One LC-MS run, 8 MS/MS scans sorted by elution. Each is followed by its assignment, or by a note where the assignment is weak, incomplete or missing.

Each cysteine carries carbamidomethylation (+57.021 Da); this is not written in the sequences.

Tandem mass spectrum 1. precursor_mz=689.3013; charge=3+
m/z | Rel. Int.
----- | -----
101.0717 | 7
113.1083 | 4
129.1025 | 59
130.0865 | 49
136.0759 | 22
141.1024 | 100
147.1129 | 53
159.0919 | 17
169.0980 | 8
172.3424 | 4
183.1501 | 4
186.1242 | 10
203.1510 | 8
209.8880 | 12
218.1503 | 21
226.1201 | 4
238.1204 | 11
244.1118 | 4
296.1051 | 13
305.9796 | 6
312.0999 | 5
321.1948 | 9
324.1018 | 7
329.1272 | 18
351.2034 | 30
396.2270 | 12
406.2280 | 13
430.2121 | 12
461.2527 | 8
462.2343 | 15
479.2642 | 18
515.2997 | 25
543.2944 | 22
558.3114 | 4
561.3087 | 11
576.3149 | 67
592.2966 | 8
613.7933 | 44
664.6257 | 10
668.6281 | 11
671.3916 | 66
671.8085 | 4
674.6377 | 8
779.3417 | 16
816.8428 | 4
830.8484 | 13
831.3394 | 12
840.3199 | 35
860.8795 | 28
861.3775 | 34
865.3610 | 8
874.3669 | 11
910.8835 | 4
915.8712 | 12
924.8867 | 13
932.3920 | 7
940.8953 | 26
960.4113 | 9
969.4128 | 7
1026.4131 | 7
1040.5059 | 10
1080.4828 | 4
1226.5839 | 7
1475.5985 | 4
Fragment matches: no ion series assigned
Top hit: not identified
Measured neutral mass: 2064.882 Da

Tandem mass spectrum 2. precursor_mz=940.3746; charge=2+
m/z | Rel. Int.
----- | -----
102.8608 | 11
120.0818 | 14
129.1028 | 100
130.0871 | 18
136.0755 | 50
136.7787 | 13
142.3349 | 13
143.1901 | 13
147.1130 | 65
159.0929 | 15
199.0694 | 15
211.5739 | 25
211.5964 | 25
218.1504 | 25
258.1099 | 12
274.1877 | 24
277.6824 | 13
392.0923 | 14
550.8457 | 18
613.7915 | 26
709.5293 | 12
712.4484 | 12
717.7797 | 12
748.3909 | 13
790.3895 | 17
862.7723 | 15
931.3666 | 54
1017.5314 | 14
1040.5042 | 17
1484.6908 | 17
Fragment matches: no ion series assigned
Top hit: not identified
Measured neutral mass: 1878.735 Da

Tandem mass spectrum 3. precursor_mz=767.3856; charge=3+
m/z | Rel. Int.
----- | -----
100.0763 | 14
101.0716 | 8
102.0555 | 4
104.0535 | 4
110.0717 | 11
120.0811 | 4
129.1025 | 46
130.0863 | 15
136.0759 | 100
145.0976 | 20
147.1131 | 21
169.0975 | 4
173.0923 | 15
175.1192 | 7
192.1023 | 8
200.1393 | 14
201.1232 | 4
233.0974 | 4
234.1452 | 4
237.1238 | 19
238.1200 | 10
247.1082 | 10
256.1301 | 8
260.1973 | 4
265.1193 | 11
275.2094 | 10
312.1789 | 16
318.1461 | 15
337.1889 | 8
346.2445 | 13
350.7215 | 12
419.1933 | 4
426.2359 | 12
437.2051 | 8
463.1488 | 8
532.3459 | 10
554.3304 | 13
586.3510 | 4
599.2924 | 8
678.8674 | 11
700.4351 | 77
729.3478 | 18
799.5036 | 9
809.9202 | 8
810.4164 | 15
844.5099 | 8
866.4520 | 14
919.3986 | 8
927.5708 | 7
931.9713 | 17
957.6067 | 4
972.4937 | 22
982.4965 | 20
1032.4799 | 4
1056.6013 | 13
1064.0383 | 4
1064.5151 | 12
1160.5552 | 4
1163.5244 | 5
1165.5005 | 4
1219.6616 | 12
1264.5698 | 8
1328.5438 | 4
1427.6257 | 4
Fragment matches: no ion series assigned
Top hit: none found
Measured neutral mass: 2299.135 Da

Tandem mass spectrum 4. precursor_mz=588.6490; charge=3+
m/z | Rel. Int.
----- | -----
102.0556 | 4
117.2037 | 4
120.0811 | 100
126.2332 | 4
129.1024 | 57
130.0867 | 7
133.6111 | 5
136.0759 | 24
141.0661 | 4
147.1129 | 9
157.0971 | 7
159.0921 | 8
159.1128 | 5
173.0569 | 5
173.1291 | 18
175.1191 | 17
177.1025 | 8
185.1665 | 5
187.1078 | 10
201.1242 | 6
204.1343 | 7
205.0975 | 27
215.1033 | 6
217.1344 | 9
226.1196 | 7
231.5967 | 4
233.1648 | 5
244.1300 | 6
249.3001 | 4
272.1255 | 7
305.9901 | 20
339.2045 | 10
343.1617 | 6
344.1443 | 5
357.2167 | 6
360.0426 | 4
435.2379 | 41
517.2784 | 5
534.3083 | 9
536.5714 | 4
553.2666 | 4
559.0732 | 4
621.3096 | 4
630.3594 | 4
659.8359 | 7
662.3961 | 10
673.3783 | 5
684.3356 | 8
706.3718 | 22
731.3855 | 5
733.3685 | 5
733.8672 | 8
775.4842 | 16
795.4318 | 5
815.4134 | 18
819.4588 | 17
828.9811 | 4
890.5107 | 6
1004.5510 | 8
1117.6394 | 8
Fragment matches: {"immonium E": 102.0556, "immonium F": 120.0811, "int GV-CO": 129.1024, "immonium Y": 136.0759, "int GV": 157.0971, "y1": 175.1191, "a2": 177.1025, "int VD-CO": 187.1078, "b2": 205.0975, "int VD": 215.1033, "int GVD": 272.1255, "int LND": 343.1617, "int DVE": 344.1443, "int DLK": 357.2167, "y3": 435.2379, "y4-NH3": 517.2784, "y4": 534.3083, "y5": 662.3961, "y11^2+": 673.3783, "y6": 775.4842, "y7": 890.5107, "y8": 1004.5510, "y9": 1117.6394}
Top hit: FGVDVELNDLKVPYR, 0.99
Molecular formula: C81H126N20O24
Calculated monoisotopic mass: 1762.9254 Da
Mass error: -0.1 ppm
Share of listed intensity explained: 59%
Protein match: Elongation factor G (EF-G) (fusA1, Q18CA6)
Location: 419-433
Species: Clostridioides difficile
Measured neutral mass: 1762.925 Da
Residues the ladder does not order: F1-G2, V3-D4, V5-E6, P13-Y14

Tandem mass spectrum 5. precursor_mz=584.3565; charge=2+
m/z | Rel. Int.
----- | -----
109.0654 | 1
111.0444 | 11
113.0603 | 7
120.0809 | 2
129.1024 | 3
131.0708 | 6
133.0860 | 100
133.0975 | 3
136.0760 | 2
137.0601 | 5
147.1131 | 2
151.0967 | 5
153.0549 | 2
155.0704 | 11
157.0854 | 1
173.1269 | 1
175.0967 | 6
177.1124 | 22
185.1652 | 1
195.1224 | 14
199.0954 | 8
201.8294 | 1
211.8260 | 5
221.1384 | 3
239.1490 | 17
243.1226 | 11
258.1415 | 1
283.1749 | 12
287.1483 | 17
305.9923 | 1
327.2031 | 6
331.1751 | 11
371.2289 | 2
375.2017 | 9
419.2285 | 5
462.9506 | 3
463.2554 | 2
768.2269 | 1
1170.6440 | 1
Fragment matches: no ion series assigned
Top hit: none found
Measured neutral mass: 1166.698 Da

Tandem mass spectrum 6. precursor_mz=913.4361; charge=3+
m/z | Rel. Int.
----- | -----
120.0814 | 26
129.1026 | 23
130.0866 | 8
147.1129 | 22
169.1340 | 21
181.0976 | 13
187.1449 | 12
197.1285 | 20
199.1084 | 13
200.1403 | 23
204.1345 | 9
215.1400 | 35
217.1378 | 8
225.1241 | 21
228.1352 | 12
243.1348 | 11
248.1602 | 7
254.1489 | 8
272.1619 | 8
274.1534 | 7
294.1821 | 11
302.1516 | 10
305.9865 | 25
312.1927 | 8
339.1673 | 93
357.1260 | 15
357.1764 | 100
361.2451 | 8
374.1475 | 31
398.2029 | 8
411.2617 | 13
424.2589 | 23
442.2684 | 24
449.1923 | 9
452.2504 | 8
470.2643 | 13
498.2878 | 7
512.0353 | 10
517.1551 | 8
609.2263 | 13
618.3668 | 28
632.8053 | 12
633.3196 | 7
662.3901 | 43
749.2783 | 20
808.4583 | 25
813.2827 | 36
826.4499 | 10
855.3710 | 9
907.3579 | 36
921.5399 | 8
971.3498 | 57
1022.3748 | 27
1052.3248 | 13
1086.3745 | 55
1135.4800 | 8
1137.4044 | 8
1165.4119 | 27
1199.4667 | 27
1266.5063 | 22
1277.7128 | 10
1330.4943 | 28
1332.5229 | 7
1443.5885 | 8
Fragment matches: {"int PT-H2O": 181.0976, "int PT": 199.1084, "int LN-CO": 200.1403, "a2": 215.1400, "b2-H2O": 225.1241, "int LN": 228.1352, "b2": 243.1348, "int IPT-H2O": 294.1821, "int IPT": 312.1927, "b3-H2O": 339.1673, "b3": 357.1764, "int PTIV": 411.2617, "a4": 442.2684, "y4": 449.1923, "b4-H2O": 452.2504, "b4": 470.2643, "y5": 609.2263, "y7-CH4SO": 749.2783, "y7": 813.2827, "y9-CH4SO": 907.3579, "y9": 971.3498, "y10-CH4SO": 1022.3748, "y10": 1086.3745, "y11": 1199.4667, "y12-CH4SO": 1266.5063, "b12-H2O": 1277.7128, "y12": 1330.4943, "y13": 1443.5885}
Top hit: ELNIPTIVSLNTIMIDGTGM[Oxidation]CGGCR, 0.90
Molecular formula: C112H192N32O39S4
Calculated monoisotopic mass: 2737.2907 Da
Mass error: -1.6 ppm
Share of listed intensity explained: 59%
Protein match: Ferredoxin--NADP(+) reductase subunit alpha (CD630_15360, Q18C55)
Location: 211-235
Species: Clostridioides difficile
Measured neutral mass: 2737.286 Da
Residues the ladder does not order: E1-L2, P5-T12, G17-T18, G19-M20, G22-R25

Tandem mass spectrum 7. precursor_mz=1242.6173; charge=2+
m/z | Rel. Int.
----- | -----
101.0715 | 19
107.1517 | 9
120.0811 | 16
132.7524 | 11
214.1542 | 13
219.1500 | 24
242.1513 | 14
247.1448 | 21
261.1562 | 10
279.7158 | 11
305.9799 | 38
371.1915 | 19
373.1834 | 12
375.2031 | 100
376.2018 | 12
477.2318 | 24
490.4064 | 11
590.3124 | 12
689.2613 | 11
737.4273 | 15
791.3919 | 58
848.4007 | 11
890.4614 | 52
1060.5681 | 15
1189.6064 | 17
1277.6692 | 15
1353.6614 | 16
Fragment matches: no ion series assigned
Top hit: no confident match
Measured neutral mass: 2483.220 Da

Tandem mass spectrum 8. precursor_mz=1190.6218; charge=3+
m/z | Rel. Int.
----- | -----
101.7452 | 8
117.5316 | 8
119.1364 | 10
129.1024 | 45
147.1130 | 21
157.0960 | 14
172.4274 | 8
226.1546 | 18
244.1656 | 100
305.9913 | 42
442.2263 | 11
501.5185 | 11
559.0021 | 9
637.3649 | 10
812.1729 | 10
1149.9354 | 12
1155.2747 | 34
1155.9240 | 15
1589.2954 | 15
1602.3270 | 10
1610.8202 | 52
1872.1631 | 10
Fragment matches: no ion series assigned
Top hit: unassigned
Measured neutral mass: 3568.844 Da

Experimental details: Sample from Clostridioides difficile 630. Recorded for this sample: strain: 630; material: spores; extract: total spore proteins, urea 8 M. Peptides were generated by digestion with trypsin. The instrument in this experiment was Q Exactive HF; ions were fragmented by HCD.